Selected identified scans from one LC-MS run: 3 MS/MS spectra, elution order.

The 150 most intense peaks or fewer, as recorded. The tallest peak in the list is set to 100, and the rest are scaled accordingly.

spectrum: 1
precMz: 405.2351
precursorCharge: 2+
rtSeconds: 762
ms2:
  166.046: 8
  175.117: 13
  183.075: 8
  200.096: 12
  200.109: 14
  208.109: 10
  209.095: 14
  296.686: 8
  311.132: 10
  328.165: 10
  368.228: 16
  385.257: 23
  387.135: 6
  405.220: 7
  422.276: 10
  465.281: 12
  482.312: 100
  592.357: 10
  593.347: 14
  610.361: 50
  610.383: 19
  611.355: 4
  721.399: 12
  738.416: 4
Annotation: 175.117: y1 +R, 385.257: y3 +PI, 482.312: y4 +P, 610.361: y5 +Q, 738.416: y6 +Q, 328.165: b3 +AQQ, 368.228: y3-NH3, 465.281: y4-NH3, 593.347: y5-NH3, 721.399: y6-NH3, 183.075: b2-NH3, 311.132: b3-NH3
Suggested sequence: AQQPPIR, very high, 99%
Formula: C35H60N12O10; Calculated monoisotopic mass: 808.4555 Da; Intensity explained: 69%; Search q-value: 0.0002; From protein: Phenylalanine--tRNA ligase alpha subunit (pheS, P67037); Species: Escherichia coli

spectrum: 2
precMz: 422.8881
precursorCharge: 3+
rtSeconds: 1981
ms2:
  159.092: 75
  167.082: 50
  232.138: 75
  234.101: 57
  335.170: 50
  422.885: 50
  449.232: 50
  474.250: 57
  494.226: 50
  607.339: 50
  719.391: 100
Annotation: 232.138: y2 +GR, 474.250: y4 +NQ, 607.339: b5, 422.885: precursor³⁺, 159.092: W immonium
Suggested sequence: IGHWLWNQGR, high, 90%
Formula: C59H83N19O13; Calculated monoisotopic mass: 1265.6418 Da; Intensity explained: 46%; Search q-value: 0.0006; From protein: Serine acetyltransferase (cysE, P0A9D6); Species: Escherichia coli

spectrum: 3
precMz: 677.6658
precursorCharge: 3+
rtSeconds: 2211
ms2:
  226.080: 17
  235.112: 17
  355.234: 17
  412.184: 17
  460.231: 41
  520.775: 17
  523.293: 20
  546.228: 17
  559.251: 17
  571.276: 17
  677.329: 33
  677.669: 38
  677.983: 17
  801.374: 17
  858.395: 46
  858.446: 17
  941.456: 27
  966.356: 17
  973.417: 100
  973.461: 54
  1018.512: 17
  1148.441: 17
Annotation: 523.293: y4, 801.374: y6 +DY, 858.395: y7 +G, 973.417: y8 +D, 355.234: b3 +LIQ, 858.446: b7, 941.456: b8-H2O
Suggested sequence: LIQLM(ox)NETVDGDYQTFK, high, 90%
Formula: C89H139N21O31S; Calculated monoisotopic mass: 2029.9667 Da; Intensity explained: 41%; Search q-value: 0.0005; From protein: Pyruvate dehydrogenase E1 component (aceE, P0AFG9); Species: Escherichia coli

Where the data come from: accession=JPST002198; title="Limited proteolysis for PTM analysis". Purified protein subjected to limited proteolysis with trypsin; peptides analysed by LC-MS/MS on a TripleTOF 5600. Cleavage enzyme: trypsin. The mass spectrometer used for acquisition was TripleTOF 5600.